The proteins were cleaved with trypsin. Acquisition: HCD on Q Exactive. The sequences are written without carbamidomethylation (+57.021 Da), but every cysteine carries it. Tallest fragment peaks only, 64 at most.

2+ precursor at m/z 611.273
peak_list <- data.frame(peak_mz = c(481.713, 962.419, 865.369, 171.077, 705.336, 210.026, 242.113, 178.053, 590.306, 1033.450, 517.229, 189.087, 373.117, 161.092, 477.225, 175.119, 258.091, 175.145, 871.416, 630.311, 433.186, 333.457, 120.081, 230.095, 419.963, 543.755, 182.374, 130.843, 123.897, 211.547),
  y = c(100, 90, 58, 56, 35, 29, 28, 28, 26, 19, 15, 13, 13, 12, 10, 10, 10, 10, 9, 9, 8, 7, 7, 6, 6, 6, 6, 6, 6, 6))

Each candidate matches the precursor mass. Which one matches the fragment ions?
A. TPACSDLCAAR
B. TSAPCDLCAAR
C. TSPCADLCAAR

TSAPCDLCAAR (B).

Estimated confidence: 99%
What each peak is: a2 (161.092), b2-H2O (171.077), y1 (175.119), b2 (189.087), int PC-CO (230.095), b3-H2O (242.113), int PC (258.091), int PCD (373.117), y7^2 (433.186), y4 (477.225), y8^2 (481.713), y9^2 (517.229), y5 (590.306), y6 (705.336), y7 (865.369), y8 (962.419), y9 (1033.450)